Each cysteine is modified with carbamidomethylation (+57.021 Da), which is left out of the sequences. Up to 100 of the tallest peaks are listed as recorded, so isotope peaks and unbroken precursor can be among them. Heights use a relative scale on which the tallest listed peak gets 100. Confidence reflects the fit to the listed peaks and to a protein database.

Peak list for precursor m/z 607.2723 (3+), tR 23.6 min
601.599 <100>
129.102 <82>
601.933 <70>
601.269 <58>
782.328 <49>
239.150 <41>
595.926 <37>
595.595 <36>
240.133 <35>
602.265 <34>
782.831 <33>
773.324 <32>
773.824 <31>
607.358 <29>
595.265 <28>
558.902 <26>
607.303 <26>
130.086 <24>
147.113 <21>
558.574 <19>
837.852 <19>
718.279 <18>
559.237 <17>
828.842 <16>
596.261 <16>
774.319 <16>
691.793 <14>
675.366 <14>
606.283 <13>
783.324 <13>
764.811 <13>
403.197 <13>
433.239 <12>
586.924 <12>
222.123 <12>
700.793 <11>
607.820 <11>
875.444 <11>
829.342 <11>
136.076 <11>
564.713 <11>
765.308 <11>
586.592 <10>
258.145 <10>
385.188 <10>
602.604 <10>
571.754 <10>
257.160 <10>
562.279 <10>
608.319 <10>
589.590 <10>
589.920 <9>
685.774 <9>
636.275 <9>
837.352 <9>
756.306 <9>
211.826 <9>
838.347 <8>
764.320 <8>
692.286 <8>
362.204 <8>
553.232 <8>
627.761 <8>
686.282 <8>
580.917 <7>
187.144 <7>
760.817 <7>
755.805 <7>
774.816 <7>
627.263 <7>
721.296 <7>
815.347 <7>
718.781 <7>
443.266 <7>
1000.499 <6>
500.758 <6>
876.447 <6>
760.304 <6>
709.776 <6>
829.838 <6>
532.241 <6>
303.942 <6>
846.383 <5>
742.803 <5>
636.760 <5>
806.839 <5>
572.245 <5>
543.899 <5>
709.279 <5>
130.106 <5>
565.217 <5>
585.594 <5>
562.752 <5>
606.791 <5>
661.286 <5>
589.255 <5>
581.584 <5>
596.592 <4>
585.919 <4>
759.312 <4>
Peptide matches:
1. QKYEETQAELEASQK and a calcium ion in place of two protons (+37.947 Da), position not fixed by the fragments (0.90)
Protein: Myosin-4 (Myh4, Q5SX39)
Position in protein: 1462-1476
Annotation: {"129.102": "y1-H2O", "130.086": "y1-NH3", "130.106": "y1-H2O 13C", "136.076": "Imm-Y", "147.113": "y1", "239.150": "b2-H2O", "240.133": "b2-NH3", "257.160": "b2", "258.145": "y2-NH3", "362.204": "y3", "403.197": "b3-NH3", "433.239": "y4", "532.241": "b4-NH3", "562.279": "y5", "564.713": "b9-NH3^2+", "565.217": "b9-NH3^2+ 13C", "601.269": "parent-H2O^3+", "601.599": "parent-NH3^3+", "601.933": "parent-NH3^3+ 13C", "602.265": "parent-NH3^3+ 13C2", "602.604": "parent-NH3^3+ 13C3", "627.263": "y11-H2O^2+", "627.761": "y11-NH3^2+", "636.275": "y11^2+", "675.366": "y6", "685.774": "b11-NH3^2+", "686.282": "b11-NH3^2+ 13C", "691.793": "y12-H2O^2+", "700.793": "y12^2+", "721.296": "b12-NH3^2+", "764.320": "b13-H2O^2+", "764.811": "b13-NH3^2+", "765.308": "b13-NH3^2+ 13C", "773.324": "b13^2+", "773.824": "b13^2+ 13C", "774.319": "b13^2+ 13C2", "774.816": "b13^2+ 13C3", "782.328": "y13^2+", "782.831": "y13^2+ 13C", "828.842": "b14-NH3^2+", "829.342": "b14-NH3^2+ 13C", "829.838": "b14-NH3^2+ 13C2", "837.352": "b14^2+", "837.852": "y14-NH3^2+", "838.347": "y14-NH3^2+ 13C", "846.383": "y14^2+", "875.444": "y8", "876.447": "y8 13C"}

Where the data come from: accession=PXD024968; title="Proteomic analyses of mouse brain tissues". The analysed material came from Mus musculus. Enzyme used for proteolysis: trypsin. MS instrument: Q Exactive HF | fragmentation: HCD.